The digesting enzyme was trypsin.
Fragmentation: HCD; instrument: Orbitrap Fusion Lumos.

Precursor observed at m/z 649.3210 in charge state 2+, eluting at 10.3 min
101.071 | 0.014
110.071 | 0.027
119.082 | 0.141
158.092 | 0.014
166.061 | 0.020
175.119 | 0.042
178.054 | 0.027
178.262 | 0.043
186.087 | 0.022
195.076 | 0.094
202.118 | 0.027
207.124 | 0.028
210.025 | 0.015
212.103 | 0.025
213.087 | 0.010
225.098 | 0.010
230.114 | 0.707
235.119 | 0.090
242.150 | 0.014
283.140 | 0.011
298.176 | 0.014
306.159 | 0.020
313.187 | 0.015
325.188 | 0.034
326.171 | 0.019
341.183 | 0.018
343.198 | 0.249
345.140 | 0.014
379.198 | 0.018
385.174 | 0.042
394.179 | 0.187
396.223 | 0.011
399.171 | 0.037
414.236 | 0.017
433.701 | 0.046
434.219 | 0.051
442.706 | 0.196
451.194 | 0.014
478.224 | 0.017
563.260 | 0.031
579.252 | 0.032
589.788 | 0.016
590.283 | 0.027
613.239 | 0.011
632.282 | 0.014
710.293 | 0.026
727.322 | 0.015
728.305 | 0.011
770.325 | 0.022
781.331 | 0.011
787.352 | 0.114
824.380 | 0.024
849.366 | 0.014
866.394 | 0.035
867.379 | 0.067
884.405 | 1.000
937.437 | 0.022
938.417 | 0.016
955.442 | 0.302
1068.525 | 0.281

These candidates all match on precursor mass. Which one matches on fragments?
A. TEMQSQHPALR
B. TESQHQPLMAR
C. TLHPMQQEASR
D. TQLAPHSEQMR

The answer is D, TQLAPHSEQMR.

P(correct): 0.99
Assignments: y1 (175.12); y2 (306.16); y3 (434.22); y4 (563.26); y6 (787.35); y6 2+ (394.18); y7 (884.41); y7 2+ (442.71); y8 (955.44); y8 2+ (478.22); y9 (1068.53); b2 (230.11); b3 (343.20); b4 (414.24); y1-NH3 (158.09); y5-H2O (632.28); y6-NH3 (770.33); y6-H2O 2+ (385.17); y7-H2O (866.39); y7-NH3 (867.38); y7-H2O 2+ (433.70); y8-H2O (937.44); y8-NH3 (938.42); y10-H2O 2+ (589.79); y10-NH3 2+ (590.28); b2-H2O (212.10); b2-NH3 (213.09); b3-H2O (325.19); b3-NH3 (326.17); b4-H2O (396.22); a2 (202.12); int. PH-CO (207.12); int. HS (225.10); int. PH (235.12); int. QL (242.15); int. QLA (313.19); int. SEQ (345.14); int. PHSE (451.19); int. PHSEQ (579.25); int. PHSEQM (710.29); imm. Q (101.07); imm. H (110.07)